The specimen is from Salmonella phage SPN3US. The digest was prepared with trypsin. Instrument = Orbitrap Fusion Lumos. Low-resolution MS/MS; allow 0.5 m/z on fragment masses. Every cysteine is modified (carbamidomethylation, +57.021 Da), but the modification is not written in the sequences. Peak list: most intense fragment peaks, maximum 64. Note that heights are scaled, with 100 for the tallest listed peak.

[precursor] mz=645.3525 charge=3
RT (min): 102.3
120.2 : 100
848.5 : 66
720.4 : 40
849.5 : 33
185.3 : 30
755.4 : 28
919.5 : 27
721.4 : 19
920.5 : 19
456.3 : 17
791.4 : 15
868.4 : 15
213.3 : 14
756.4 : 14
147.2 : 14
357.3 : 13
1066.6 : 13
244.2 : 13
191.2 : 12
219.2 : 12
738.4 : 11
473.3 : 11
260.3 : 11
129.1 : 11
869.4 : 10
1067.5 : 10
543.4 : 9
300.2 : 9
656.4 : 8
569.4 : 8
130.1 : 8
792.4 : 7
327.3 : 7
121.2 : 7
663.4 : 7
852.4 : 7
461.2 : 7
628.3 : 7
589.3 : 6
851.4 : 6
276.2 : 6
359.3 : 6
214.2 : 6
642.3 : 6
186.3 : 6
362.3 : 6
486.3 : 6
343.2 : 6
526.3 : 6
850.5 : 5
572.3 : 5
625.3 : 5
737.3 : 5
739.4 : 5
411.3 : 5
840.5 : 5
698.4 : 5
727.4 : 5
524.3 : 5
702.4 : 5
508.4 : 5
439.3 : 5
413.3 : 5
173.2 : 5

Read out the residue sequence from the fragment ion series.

In neutral form, the 3+ precursor at m/z 645.3525 has a mass of 1933.036 Da.

In the y series, reading runs from the C-terminus and begins at water plus a proton (19.018):
y1 147.2: +128.2 = K/Q
y2 260.3: +113.1 = L/I
y3 359.3: +99.0 = V
y4 473.3: +114.0 = N
y? 663.4: +190.1 = unidentified residues
y? 720.4: +57.0 = G
y? 791.4: +71.0 = A
y? 848.5: +57.1 = G
y? 919.5: +71.0 = A
y? 1066.6: +147.1 = F
MH+ - last y ion: 867.4 = unidentified residues

The b ladder begins at 1.007 (a proton) and is read from the N-terminus:
b2 213.3: +212.3 = a gap (could be D + P, or L/I + V, in either order)
b3 327.3: +114.0 = N
b5 569.4: +242.1 = a gap (could be E + L/I, or K/Q + N, in either order)
b6 698.4: +129.0 = E
b7 755.4: +57.0 = G
b8 868.4: +113.0 = L/I

Sequence with mass gaps: [gap 212.3]N[gap 242.1]EGLFAGAG[gap 190.1]NVL(K/Q). Each L may be isoleucine.

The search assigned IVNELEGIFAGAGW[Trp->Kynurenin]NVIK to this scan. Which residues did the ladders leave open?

- IV: calculated 212.152, observed 212.3
- EL: calculated 242.127, observed 242.1
- W[Trp->Kynurenin]: calculated 190.074, observed 190.1
Its calculated mass is 1933.031 Da, and the precursor gives 1933.036.

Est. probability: 0.90
Peak assignments: y1 (147.2), y2 (260.3), y3 (359.3), y4 (473.3), y5 (663.4), y6 (720.4), y7 (791.4), y8 (848.5), y9 (919.5), y10 (1066.6), b2 (213.3), b3 (327.3), b5 (569.4), b6 (698.4), b7 (755.4), b8 (868.4), b9++ (508.4), b11++ (572.3), y1-H2O (129.1), y6-H2O (702.4), y16-H2O++ (852.4), b4-NH3 (439.3), b7-H2O (737.3), b7-NH3 (738.4), b8-NH3 (851.4), a2 (185.3), a7 (727.4), a8 (840.5), b4 or y4-NH3 (456.3), immonium F (120.2), y6 13C (721.4), b7-NH3 13C (739.4), b7 13C (756.4), y7 13C (792.4), y8 13C (849.5), b8 13C (869.4), y9 13C (920.5), y10 13C (1067.5)